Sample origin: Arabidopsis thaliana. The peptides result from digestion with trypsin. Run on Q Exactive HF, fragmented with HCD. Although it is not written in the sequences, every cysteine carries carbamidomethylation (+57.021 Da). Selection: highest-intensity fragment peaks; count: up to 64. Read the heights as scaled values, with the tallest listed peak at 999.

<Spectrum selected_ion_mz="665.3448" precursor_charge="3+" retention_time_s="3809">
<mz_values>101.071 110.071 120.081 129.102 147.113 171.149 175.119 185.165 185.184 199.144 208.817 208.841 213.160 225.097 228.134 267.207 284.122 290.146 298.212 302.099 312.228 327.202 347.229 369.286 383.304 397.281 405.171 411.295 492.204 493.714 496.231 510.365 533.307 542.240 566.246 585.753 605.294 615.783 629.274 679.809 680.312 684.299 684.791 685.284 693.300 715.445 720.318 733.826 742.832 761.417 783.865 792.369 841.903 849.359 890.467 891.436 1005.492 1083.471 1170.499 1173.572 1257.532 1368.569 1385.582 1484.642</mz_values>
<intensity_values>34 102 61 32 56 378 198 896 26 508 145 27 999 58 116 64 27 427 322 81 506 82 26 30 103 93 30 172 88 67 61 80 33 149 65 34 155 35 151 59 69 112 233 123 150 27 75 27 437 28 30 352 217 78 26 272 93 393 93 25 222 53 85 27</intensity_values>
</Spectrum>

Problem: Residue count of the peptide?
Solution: The peptide has 18 residues.

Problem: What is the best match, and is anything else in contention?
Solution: LVVVVVQSSPHEDISDDR
Assignment confidence: 99%

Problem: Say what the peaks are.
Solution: 101.07 Q immonium, 110.07 H immonium, 171.15 internal VV-CO, 175.12 y1, 185.17 a2, 199.14 internal VV, 213.16 b2, 228.13 internal VQ, 290.15 y2, 298.21 internal VVV, 312.23 b3, 327.20 internal VVQ, 383.30 a4, 397.28 internal VVVV, 405.17 y3, 411.30 b4, 492.20 y4, 493.71 y8++, 510.37 b5, 542.24 y9++, 585.75 y10++, 605.29 y5, 629.27 y11++, 684.30 y12-H2O++, 684.79 y12-NH3++, 693.30 y12++, 720.32 y6, 733.83 y13-H2O++, 742.83 y13++, 792.37 y14++, 841.90 y15++, 849.36 y7, 891.44 y16++, 1083.47 y9, 1170.50 y10, 1257.53 y11, 1368.57 y12-NH3, 1385.58 y12